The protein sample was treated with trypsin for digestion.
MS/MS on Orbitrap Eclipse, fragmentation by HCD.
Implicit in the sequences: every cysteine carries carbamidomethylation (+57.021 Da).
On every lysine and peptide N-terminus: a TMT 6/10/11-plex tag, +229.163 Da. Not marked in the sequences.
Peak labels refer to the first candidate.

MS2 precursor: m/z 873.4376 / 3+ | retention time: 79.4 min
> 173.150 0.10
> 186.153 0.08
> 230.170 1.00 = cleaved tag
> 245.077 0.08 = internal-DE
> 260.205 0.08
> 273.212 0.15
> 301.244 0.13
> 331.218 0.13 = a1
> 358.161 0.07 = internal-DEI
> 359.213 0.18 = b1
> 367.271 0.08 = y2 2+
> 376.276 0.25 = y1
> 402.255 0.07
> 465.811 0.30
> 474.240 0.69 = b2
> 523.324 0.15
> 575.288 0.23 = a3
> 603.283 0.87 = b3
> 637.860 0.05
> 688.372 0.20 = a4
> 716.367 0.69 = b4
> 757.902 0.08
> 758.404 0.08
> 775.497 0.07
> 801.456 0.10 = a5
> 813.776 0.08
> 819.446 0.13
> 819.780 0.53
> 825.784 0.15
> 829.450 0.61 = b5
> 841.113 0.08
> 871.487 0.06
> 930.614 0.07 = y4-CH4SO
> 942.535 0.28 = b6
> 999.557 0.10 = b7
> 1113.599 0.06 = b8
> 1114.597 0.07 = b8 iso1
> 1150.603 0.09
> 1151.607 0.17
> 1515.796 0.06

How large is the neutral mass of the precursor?
Using (m/z − 1.00728) × 3, the mass is 2617.291 Da.

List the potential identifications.
EDEILLGNS[Phospho]NDDNM[Oxidation]KK
Confidence: almost certain

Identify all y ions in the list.
y1 and y2.

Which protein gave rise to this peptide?
Uncharacterized protein (PF3D7_0706500, C0H4L6), residues 133 to 148.

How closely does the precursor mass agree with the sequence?
We calculate m/z 873.4378, so the error is -0.2 ppm.

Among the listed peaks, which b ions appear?
b1, b2, b3, b4, b5, b6, b7 and b8.